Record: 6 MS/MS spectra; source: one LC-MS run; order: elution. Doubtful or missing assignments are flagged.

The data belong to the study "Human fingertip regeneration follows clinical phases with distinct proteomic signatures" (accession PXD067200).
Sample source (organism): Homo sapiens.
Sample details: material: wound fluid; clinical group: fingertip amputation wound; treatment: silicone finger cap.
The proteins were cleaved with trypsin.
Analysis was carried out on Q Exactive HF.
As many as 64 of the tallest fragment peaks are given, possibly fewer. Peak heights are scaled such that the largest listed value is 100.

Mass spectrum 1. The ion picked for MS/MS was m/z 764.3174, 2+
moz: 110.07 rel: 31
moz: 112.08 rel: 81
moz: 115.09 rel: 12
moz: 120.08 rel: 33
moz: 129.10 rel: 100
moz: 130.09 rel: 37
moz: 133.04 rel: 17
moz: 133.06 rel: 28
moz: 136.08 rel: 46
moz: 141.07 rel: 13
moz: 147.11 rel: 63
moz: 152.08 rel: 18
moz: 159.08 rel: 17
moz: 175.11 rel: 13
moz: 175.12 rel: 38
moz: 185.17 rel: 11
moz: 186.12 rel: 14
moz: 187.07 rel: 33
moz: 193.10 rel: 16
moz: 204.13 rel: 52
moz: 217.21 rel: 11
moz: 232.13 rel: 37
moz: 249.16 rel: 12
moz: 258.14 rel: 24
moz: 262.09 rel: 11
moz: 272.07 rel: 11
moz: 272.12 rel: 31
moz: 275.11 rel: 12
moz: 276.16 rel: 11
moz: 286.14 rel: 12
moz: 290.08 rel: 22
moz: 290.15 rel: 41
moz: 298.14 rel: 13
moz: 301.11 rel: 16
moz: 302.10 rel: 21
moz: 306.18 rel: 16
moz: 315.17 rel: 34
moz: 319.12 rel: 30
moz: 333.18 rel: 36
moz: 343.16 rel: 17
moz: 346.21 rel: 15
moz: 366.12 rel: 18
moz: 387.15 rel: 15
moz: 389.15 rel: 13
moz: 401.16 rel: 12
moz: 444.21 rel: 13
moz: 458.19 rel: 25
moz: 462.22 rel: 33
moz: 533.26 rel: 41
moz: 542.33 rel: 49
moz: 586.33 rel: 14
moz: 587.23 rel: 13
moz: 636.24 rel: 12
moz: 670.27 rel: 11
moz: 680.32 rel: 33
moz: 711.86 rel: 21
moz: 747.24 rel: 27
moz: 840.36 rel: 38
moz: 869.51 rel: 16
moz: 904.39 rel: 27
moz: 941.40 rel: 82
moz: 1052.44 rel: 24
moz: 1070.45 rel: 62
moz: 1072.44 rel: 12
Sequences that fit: {"ADDK[Formyl]ETC[Carbamidomethyl]FAEEGK": "probable, 90%"}
Theoretical neutral mass: 1526.6195 Da | Backbone bonds with an ion: 11 of 12 | Species: Homo sapiens
Ion assignments:
147.11: y1
204.13: y2
333.18: y3
462.22: y4
533.26: y5
680.32: y6
840.36: y7
941.40: y8
1070.45: y9
187.07: b2
302.10: b3
458.19: b4
587.23: b5
129.10: y1-H2O
130.09: y1-NH3
186.12: y2-H2O
315.17: y3-H2O
444.21: y4-H2O
1052.44: y9-H2O
670.27: b6-H2O
159.08: a2
258.14: internal-K[Formyl]E-CO
262.09: internal-TC[Carbamidomethyl]
272.12: internal-DK[Formyl]
286.14: internal-K[Formyl]E
401.16: internal-DK[Formyl]E
120.08: imm F
133.04: imm C(cam)

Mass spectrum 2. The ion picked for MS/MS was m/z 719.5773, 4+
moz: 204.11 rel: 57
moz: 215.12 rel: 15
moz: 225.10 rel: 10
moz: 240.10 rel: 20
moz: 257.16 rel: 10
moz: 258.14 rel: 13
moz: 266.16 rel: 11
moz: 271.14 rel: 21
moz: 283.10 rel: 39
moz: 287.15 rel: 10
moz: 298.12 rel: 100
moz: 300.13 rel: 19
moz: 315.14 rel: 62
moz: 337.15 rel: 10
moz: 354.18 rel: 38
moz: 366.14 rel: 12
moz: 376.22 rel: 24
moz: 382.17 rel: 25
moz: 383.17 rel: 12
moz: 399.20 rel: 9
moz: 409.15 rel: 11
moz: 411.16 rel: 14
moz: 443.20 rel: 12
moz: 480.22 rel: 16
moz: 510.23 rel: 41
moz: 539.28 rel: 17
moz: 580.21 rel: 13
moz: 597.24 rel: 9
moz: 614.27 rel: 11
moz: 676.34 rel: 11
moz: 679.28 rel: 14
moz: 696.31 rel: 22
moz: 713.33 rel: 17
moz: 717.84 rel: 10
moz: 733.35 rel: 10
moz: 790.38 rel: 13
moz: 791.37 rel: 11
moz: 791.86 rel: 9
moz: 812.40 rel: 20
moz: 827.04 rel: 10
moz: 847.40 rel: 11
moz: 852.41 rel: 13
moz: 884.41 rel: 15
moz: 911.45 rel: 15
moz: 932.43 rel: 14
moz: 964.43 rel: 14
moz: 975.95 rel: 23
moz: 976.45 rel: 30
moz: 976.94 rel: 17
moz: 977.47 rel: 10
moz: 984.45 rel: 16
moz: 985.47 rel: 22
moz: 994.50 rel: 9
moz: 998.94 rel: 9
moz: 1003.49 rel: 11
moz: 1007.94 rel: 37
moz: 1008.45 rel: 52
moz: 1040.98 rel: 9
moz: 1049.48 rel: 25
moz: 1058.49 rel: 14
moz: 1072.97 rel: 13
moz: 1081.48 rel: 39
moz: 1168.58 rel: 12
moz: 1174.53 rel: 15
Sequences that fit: {"WQEGNVFSC[Carbamidomethyl]SVM[Oxidation]HEALH[Carbamidomethyl]NHYTQK": "unlikely, 25%", "WQEGNVFSC[Carbamidomethyl]SVM[Oxidation]HEALHNH[Carbamidomethyl]YTQK": "unlikely, 10%", "something else": "likely, 65%"}
Ion assignments (top candidate):
376.22: y3
539.28: y4
676.34: y5
790.38: y6
984.45: y7
1168.58: y9
717.84: y11^2
791.37: y12^2
884.41: y14^2
964.43: y15^2
1007.94: y16^2
1081.48: y17^2
315.14: b2
257.16: y2-H2O
258.14: y2-NH3
852.41: y14-CH4SO^2
932.43: y15-CH4SO^2
998.94: y16-H2O^2
1049.48: y17-CH4SO^2
1072.97: y17-NH3^2
298.12: b2-NH3
597.24: b5-H2O
696.31: b6-H2O
287.15: a2
1008.45: y16^2 isotope

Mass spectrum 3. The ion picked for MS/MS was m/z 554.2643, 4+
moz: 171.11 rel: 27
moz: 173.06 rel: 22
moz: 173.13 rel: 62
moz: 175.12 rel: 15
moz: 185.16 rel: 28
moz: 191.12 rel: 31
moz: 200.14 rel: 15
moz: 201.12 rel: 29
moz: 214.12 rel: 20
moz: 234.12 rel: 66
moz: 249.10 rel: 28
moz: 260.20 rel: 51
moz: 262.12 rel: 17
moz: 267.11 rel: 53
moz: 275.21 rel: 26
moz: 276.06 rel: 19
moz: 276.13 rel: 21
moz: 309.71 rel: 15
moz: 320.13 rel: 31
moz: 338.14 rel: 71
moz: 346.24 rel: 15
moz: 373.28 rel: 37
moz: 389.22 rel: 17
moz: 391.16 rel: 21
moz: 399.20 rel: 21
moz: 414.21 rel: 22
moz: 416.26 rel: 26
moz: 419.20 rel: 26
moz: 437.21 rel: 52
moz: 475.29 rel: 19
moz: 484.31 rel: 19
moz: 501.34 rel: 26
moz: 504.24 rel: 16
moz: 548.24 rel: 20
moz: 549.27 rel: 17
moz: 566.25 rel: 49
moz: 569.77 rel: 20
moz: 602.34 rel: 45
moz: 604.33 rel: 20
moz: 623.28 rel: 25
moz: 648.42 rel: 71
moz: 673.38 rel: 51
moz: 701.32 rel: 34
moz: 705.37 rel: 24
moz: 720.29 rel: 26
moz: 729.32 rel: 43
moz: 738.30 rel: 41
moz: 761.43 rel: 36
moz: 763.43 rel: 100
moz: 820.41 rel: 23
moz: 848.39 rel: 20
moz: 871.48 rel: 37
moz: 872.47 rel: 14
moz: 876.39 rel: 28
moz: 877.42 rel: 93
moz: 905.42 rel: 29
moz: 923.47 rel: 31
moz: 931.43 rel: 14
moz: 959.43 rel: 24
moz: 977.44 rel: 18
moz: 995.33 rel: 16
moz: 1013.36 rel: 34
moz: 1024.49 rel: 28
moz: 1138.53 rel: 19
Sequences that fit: {"LYHS[Formyl]EAFTVNFGDTEEAKK": "likely, 70%", "LYHSEAFT[Formyl]VNFGDTEEAKK": "unlikely, 15%", "something else": "unlikely, 15%"}
Species: Homo sapiens
Ion assignments (top candidate):
275.21: y2
346.24: y3
475.29: y4
604.33: y5
705.37: y6
820.41: y7
877.42: y8
1024.49: y9
1138.53: y10
569.77: y10^2
414.21: b3
729.32: b6
876.39: b7
977.44: b8
504.24: y9-NH3^2
959.43: b8-H2O
701.32: a6
848.39: a7

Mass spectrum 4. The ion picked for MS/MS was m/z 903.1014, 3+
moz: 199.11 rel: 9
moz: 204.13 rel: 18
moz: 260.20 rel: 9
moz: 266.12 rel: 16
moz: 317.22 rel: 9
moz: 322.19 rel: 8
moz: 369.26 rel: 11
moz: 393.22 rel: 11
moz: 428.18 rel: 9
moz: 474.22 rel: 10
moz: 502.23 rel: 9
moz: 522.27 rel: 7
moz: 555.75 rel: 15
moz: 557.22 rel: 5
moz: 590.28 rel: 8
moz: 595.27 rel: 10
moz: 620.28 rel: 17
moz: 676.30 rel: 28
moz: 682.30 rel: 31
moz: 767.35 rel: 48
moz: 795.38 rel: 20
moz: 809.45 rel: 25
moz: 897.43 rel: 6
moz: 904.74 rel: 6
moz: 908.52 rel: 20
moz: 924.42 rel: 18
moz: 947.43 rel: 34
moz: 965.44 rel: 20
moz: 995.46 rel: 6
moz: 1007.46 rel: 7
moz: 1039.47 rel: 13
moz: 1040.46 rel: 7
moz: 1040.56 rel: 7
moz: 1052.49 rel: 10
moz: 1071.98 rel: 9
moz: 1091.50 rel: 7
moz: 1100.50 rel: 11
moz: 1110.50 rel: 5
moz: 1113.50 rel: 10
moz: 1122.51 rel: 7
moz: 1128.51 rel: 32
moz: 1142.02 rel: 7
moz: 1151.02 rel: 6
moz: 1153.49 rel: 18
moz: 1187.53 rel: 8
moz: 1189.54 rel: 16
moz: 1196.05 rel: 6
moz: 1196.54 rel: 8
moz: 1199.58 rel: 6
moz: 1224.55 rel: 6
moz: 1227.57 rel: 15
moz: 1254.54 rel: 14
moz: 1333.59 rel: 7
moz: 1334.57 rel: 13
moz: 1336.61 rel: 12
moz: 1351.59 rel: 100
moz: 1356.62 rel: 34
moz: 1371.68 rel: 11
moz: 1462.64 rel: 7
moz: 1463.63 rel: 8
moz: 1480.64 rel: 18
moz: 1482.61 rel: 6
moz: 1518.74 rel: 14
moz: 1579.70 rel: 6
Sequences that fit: {"LVRPEVDVMC[Carbamidomethyl]TAFHDNEETFLK[Carbamidomethyl]": "likely, 65%", "LVRPEVDVMC[Carbamidomethyl]TAFHDNEE[Carbamidomethyl]TFLK": "unlikely, 5%", "something else": "unlikely, 30%"}
Ion assignments (top candidate):
204.13: y1
317.22: y2
1052.49: y8
1189.54: y9
595.27: y9^2
1336.61: y10
369.26: b3
809.45: b7
908.52: b8
1199.58: b10
1371.68: b12
1518.74: b13
1007.46: b17^2
1071.98: b18^2
1122.51: b19^2
1196.05: b20^2
1113.50: b19-H2O^2
1187.53: b20-NH3^2
897.43: parent-NH3^3

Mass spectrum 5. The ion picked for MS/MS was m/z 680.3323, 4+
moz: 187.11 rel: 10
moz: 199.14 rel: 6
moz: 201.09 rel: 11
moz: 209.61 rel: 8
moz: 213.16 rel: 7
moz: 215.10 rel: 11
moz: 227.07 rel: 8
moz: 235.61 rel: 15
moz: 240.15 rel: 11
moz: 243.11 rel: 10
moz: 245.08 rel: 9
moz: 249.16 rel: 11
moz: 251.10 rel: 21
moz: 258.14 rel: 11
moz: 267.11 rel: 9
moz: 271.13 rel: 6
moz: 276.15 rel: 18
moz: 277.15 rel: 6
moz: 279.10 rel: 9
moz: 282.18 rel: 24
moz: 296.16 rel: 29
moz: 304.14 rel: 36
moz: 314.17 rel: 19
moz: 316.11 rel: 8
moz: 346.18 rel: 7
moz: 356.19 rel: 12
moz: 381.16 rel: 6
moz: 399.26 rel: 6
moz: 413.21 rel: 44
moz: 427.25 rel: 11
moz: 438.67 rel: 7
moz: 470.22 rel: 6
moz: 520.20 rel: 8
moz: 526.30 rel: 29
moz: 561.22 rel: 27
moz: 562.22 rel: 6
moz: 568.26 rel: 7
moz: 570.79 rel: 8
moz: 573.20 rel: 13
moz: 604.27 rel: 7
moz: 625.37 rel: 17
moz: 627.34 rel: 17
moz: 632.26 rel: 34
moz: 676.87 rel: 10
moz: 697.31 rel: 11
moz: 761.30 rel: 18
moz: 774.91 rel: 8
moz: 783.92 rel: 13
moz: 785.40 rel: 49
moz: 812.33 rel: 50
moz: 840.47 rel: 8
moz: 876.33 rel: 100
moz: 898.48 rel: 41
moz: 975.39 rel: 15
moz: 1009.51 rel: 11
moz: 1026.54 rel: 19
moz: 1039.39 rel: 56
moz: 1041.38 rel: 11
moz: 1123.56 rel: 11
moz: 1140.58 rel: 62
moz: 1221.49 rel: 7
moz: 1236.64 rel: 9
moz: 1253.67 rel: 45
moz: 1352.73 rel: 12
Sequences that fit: {"RM[Oxidation]PC[Carbamidomethyl]AEDYLS[Formyl]VVLNQLC[Carbamidomethyl]VLHEK": "probable, 85%", "something else": "unlikely, 15%"}
Theoretical neutral mass: 2717.2975 Da | Backbone bonds with an ion: 17 of 21 | Species: Homo sapiens
Ion assignments:
276.15: y2
413.21: y3
526.30: y4
625.37: y5
785.40: y6
898.48: y7
1026.54: y8
1140.58: y9
570.79: y9^2
1253.67: y10
627.34: y10^2
1352.73: y11
676.87: y11^2
783.92: y13^2
840.47: y14^2
304.14: b2
561.22: b4
632.26: b5
761.30: b6
381.16: b6^2
876.33: b7
438.67: b7^2
1039.39: b8
520.20: b8^2
258.14: y2-H2O
1009.51: y8-NH3
1123.56: y9-NH3
1236.64: y10-NH3
774.91: y13-H2O^2
240.15: b2-CH4SO
697.31: b6-CH4SO
812.33: b7-CH4SO
975.39: b8-CH4SO
604.27: a5
187.11: internal-S[Formyl]V-CO
199.14: internal-VV
201.09: internal-AE
213.16: internal-VL
215.10: internal-S[Formyl]V
227.07: internal-ED-H2O
243.11: internal-NQ
245.08: internal-ED
249.16: internal-YL-CO
251.10: internal-DY-CO
267.11: internal-HE
277.15: internal-YL
279.10: internal-DY
296.16: internal-S[Formyl]VV-H2O
314.17: internal-S[Formyl]VV
316.11: internal-AED
356.19: internal-LNQ
427.25: internal-LS[Formyl]VV
573.20: internal-PC[Carbamidomethyl]AED

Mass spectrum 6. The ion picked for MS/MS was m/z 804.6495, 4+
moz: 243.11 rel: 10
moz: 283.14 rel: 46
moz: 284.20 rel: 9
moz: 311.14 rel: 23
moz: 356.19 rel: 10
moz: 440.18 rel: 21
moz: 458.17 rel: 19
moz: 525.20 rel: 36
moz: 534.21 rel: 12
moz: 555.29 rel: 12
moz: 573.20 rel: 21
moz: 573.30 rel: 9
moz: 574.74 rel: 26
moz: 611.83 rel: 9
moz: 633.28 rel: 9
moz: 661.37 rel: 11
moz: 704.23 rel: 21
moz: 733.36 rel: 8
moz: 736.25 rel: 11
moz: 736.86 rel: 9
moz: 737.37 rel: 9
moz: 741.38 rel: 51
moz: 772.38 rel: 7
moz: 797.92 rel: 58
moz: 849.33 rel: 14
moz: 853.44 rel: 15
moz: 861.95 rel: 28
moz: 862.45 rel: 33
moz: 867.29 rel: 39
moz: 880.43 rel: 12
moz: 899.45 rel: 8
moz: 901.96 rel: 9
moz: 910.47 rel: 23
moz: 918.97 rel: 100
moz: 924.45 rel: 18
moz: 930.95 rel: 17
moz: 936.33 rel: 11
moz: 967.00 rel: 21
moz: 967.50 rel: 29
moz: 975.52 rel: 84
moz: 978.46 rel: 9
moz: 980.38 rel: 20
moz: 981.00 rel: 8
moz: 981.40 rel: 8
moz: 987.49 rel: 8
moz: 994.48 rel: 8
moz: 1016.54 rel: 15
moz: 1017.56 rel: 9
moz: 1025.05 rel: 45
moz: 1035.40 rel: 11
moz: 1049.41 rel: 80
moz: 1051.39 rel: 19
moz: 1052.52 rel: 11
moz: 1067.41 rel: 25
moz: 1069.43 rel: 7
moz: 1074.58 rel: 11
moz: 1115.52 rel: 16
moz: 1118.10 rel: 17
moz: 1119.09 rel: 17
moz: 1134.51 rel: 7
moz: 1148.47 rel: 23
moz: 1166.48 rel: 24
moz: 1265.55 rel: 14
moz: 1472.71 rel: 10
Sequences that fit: {"MPC[Carbamidomethyl]AEDYLSVVLNQLC[Carbamidomethyl]VLHEK[Trimethyl]TPVSDR": "unlikely, 35%", "something else": "likely, 65%"}
Ion assignments:
573.30: y5
862.45: y14^2
704.23: b6
867.29: b7
980.38: b8
1067.41: b9
1166.48: b10
1265.55: b11
555.29: y5-H2O
733.36: y12-NH3^2
853.44: y14-H2O^2
910.47: y15-H2O^2
967.00: y16-H2O^2
967.50: y16-NH3^2
1016.54: y17-H2O^2
1049.41: b9-H2O
1148.47: b10-H2O
356.19: internal-LNQ
573.20: internal-PC[Carbamidomethyl]AED
736.25: internal-PC[Carbamidomethyl]AEDY